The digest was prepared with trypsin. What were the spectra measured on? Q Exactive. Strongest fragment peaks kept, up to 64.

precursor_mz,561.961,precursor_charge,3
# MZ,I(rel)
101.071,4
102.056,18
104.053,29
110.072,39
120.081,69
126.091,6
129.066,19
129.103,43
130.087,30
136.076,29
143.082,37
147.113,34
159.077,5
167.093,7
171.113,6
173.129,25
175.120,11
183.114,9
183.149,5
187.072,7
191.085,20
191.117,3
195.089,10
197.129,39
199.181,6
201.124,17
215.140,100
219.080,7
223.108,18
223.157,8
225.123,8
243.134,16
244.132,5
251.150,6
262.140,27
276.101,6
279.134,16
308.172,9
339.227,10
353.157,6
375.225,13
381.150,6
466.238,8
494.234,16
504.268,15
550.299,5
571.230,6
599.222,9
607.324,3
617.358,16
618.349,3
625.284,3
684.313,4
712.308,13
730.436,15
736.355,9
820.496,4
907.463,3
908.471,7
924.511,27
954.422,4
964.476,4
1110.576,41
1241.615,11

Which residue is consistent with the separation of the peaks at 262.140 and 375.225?
They sit 113.085 apart, and that matches leucine or isoleucine (L/I) (residue mass 113.084).

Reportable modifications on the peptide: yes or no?
No reportable modification.

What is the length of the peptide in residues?
Number of residues: 15.

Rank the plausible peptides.
- EILSMGEGHIIELDK [99%]

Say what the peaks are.
a1 (102.056), immonium M (104.053), immonium H (110.072), y1-H2O (129.103), y1-NH3 (130.087), y1 (147.113), int. GE-CO (159.077), int. GH-CO (167.093), int. LS-CO (173.129), int. LS-H2O (183.114), int. GE (187.072), int. SM-CO (191.085), int. GH (195.089), int. LS (201.124), a2 (215.140), int. SM (219.080), int. HI-CO (223.157), b2-H2O (225.123), b2 (243.134), y2-H2O (244.132), int. HI (251.150), y2 (262.140), int. SMG (276.101), int. GHI (308.172), y3 (375.225), int. GEGH (381.150), y4 (504.268), y5 (617.358), y6 (730.436), y8 (924.511), y10 (1110.576), y11 (1241.615)

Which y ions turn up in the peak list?
y1, y2, y3, y4, y5, y6, y8, y10 and y11.

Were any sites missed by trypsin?
No site was missed.